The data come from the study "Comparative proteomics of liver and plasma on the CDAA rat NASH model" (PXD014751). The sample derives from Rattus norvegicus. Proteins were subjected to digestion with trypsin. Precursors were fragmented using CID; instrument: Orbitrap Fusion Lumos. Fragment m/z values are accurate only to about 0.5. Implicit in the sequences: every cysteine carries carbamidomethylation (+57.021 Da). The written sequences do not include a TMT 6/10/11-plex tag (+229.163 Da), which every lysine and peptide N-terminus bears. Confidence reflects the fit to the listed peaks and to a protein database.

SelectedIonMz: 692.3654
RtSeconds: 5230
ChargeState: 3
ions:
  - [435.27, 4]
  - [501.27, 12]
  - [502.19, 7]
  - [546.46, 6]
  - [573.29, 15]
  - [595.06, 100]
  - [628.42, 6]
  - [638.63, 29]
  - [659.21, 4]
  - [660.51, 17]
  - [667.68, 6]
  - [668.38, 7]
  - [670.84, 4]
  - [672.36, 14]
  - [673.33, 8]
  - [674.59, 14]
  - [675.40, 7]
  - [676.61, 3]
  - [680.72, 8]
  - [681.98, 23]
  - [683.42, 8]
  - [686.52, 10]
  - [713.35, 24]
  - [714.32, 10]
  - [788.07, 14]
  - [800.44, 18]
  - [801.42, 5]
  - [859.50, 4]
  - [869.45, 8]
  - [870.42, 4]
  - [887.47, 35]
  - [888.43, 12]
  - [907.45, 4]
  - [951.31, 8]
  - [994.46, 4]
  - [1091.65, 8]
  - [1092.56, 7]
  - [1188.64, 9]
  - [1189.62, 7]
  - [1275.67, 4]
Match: SGQAVQSPPSGHPDVQVR
Est. probability: 99%
Modifications: only the fixed ones
Chemical formula: C85[13C]4H144N27[15N]O29
Calculated mass: 2074.0759 Da
Observed mass: 2074.074 Da
Peak identities: {"501.27": "y(4)", "546.46": "y(10) 2+", "573.29": "b(4)", "595.06": "y(11) 2+", "638.63": "y(12) 2+", "672.36": "b(5)", "681.98": "b(12) 2+", "686.52": "p-H2O 3+", "713.35": "y(6)", "714.32": "y(6) isotope", "788.07": "b(14) 2+", "800.44": "b(6)", "801.42": "b(6) isotope", "859.50": "a(7)", "869.45": "b(7)-H2O", "887.47": "b(7)", "888.43": "b(7) isotope", "907.45": "y(8)", "994.46": "y(9)", "1091.65": "y(10)", "1092.56": "y(10) isotope", "1188.64": "y(11)", "1189.62": "y(11) isotope", "1275.67": "y(12)"}